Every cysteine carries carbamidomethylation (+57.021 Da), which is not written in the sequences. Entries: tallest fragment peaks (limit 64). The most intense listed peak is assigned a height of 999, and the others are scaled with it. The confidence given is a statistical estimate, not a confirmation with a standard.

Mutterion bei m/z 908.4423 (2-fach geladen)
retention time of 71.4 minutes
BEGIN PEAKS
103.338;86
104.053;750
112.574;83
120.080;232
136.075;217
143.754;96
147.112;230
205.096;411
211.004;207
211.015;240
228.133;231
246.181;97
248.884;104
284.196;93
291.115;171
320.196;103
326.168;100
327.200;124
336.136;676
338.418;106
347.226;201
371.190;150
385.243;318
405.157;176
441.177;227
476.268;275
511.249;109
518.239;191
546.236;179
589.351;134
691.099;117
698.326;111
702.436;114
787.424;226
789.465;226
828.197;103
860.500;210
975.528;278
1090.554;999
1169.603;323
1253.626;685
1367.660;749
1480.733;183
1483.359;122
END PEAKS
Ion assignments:
147.112: y1 +K
246.181: y2 +V
347.226: y3 +T
476.268: y4 +E
589.351: y5 +L
702.436: y6 +L
789.465: y7 +S
860.500: y8 +A
975.528: y9 +D
1090.554: y10 +D
1253.626: y11 +Y
1367.660: y12 +N
1480.733: y13 +L
205.096: b2 +FG
336.136: b3 +M
546.236: b5-NH3
228.133: internal LN
385.243: internal ASLL
104.053: immonium M
120.080: immonium F
136.075: immonium Y
Candidate peptides:
#1 FGMLNYDDASLLETVK (secure)
PTMs: none | Chemical formula: C81H126N18O27S | Calculated monoisotopic mass: 1814.8761 Da | Share of listed intensity explained: 69% | Backbone bonds with an ion: 14 of 15 | Measured neutral mass: 1814.870 Da

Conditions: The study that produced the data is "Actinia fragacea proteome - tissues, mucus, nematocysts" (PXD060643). The sample originates from Actinia fragacea. Sample details: extract: SDT buffer protein extract, trypsin digest. The digest was prepared with trypsin. Which instrument and fragmentation? Q Exactive HF and HCD.